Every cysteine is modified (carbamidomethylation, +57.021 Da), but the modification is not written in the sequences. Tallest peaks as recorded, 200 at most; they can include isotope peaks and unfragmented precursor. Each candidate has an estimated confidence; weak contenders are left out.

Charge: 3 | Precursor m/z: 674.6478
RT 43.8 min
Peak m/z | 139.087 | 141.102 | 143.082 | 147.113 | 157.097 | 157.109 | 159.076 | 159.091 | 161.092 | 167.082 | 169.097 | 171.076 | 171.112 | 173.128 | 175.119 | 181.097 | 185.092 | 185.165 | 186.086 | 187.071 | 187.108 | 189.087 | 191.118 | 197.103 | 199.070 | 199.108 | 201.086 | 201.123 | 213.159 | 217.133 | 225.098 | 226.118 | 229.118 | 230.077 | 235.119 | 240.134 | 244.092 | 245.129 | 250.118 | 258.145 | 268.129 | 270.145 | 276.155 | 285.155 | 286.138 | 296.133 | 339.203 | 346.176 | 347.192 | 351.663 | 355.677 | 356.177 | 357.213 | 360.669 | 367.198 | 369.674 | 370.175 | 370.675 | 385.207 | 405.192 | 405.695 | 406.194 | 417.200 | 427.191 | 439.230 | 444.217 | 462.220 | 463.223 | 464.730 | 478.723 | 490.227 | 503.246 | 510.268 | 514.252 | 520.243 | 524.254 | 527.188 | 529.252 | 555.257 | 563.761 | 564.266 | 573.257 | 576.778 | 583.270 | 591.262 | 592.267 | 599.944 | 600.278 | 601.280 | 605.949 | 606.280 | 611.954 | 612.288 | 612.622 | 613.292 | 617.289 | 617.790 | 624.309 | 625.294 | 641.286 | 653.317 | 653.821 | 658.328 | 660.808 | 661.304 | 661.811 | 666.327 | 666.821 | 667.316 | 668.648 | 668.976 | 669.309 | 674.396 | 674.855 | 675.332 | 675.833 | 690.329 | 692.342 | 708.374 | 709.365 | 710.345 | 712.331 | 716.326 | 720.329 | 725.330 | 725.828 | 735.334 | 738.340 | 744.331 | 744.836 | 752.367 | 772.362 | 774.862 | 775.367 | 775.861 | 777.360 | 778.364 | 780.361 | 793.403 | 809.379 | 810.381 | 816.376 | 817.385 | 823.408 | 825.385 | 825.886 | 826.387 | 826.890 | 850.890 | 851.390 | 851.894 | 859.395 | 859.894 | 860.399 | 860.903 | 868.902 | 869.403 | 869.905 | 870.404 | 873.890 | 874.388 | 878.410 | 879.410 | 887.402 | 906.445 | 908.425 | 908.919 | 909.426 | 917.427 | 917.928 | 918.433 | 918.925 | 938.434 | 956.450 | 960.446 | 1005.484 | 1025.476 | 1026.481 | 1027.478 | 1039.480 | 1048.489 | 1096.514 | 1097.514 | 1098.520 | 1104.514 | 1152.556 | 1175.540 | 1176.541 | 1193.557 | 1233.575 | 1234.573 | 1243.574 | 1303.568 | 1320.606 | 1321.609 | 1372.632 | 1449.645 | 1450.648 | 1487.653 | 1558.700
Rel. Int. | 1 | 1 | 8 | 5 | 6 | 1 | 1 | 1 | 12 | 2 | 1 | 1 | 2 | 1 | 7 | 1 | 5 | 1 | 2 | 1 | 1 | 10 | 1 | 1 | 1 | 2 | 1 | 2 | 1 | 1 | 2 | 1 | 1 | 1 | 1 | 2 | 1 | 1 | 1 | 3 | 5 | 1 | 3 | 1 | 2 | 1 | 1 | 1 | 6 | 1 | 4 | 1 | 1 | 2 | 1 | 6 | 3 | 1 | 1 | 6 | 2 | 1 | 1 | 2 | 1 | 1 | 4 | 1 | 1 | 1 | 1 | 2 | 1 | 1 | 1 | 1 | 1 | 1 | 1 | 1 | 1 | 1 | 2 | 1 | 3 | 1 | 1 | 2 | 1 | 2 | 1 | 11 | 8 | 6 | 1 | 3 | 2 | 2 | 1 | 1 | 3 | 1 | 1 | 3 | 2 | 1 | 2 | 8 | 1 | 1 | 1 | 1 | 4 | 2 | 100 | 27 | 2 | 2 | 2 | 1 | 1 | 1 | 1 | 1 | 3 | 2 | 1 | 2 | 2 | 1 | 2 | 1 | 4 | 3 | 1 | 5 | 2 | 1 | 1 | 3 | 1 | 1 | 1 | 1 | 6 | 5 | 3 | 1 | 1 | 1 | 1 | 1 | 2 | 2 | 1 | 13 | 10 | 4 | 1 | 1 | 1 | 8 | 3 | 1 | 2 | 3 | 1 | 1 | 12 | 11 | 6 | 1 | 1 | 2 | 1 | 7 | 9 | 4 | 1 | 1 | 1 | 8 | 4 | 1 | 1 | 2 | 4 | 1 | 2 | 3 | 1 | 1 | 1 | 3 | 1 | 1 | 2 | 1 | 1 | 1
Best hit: STPSTVESHAFTSVEDAEK
Match confidence: 99%
Competing matches: none close
Theoretical neutral mass: 2020.9225 Da
Error: -0.5 ppm
Intensity explained: 49%
Backbone bonds with an ion: 17 of 18
Protein match: ATPase, AAA family (MXAN_2989, Q1D825)
Location: 2-20
Peak annotations: 147.113 y_1, 276.155 y_2, 347.192 y_3, 462.220 y_4, 591.262 y_5, 296.133 y_5++, 690.329 y_6, 777.360 y_7, 878.410 y_8, 1025.476 y_9, 1096.514 y_10, 1233.575 y_11, 617.289 y_11++, 1320.606 y_12, 660.808 y_12++, 1449.645 y_13, 725.330 y_13++, 774.862 y_14++, 825.385 y_15++, 868.902 y_16++, 917.427 y_17++, 611.954 y_17+++, 189.087 b_2, 286.138 b_3, 873.890 b_17++, 573.257 y_5-H2O, 1303.568 y_12-NH3, 716.326 y_13-H2O++, 816.376 y_15-H2O++, 859.894 y_16-H2O++, 171.076 b_2-H2O, 268.129 b_3-H2O, 490.227 b_10-H2O++, 563.761 b_11-H2O++, 161.092 a_2, 258.145 a_3, 668.648 prec-H2O+++, 157.097 internal PS-CO, 159.076 internal DA-CO, 167.082 internal PS-H2O, 169.097 internal SV-H2O, 171.112 internal TP-CO, 173.128 internal TV-CO, 181.097 internal TP-H2O, 185.092 internal PS, 187.071 internal DA, 187.108 internal SV, 197.103 internal SH-CO, 199.108 internal TP, 201.086 internal AE, 201.123 internal TV, 225.098 internal SH, 229.118 internal VE, 385.207 internal PSTV, 417.200 internal STVE, 514.252 internal PSTVE, 601.280 internal PSTVES, 463.223 y_4 13C, 564.266 b_11-H2O++ 13C, 592.267 y_5 13C, 612.288 y_17+++ 13C, 612.622 y_17+++ 13C2, 617.790 y_11++ 13C, 661.304 y_12++ 13C, 661.811 y_12++ 13C2, 668.976 prec-H2O+++ 13C, 669.309 prec-H2O+++ 13C2, 725.828 y_13++ 13C, 775.367 y_14++ 13C, 778.364 y_7 13C, 825.886 y_15++ 13C, 826.387 y_15++ 13C2, 826.890 y_15++ 13C3, 860.399 y_16-H2O++ 13C, 860.903 y_16-H2O++ 13C2, 869.403 y_16++ 13C, 869.905 y_16++ 13C2, 870.404 y_16++ 13C3, 874.388 b_17++ 13C, 879.410 y_8 13C, 917.928 y_17++ 13C, 918.433 y_17++ 13C2, 1026.481 y_9 13C, 1027.478 y_9 13C2, 1097.514 y_10 13C, 1098.520 y_10 13C2, 1234.573 y_11 13C, 1321.609 y_12 13C, 1450.648 y_13 13C

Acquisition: Sampled organism(s): Myxococcus xanthus DK 1622. Sample details: strain: DK1622 derivative. Peptides were produced with trypsin as the protease. The measurements were made on Q Exactive.